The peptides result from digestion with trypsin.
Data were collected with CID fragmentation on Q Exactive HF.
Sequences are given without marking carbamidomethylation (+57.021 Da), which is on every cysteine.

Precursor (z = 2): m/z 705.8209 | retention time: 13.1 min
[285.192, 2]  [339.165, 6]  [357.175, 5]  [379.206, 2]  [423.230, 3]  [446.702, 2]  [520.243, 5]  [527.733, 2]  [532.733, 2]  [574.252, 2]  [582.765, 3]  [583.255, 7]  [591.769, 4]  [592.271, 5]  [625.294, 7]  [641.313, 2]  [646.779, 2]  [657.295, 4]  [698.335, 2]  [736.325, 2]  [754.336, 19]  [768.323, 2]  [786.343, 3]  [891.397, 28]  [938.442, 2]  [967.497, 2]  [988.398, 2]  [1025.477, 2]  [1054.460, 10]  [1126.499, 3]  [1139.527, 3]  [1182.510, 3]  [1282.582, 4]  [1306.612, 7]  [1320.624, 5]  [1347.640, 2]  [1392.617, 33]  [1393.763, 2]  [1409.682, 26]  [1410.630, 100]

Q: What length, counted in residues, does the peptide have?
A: 11 residues.

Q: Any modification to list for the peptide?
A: No.

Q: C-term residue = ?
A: R = arginine.

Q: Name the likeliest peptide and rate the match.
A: EVQYHESDTFR
Estimated confidence: very strong

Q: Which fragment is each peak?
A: 339.165 (b3-H2O+); 357.175 (b3+); 423.230 (y3+); 520.243 (b4+); 527.733 (y8++); 582.765 (y9-H2O++); 583.255 (y9-NH3++); 591.769 (y9++); 592.271 (y9++ iso1); 625.294 (y5+); 657.295 (b5+); 736.325 (y6-H2O+); 754.336 (y6+); 768.323 (b6-H2O+); 786.343 (b6+); 891.397 (y7+); 988.398 (b8+); 1054.460 (y8+); 1182.510 (y9+); 1410.630 (prec+)

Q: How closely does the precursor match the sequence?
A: Using the theoretical m/z of 705.8179, one obtains an error of +4.3 ppm.

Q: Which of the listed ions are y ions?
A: y3, y5, y6, y7, y8 and y9.

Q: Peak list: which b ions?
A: b3, b4, b5, b6 and b8.

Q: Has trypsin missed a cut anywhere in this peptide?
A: The peptide contains none.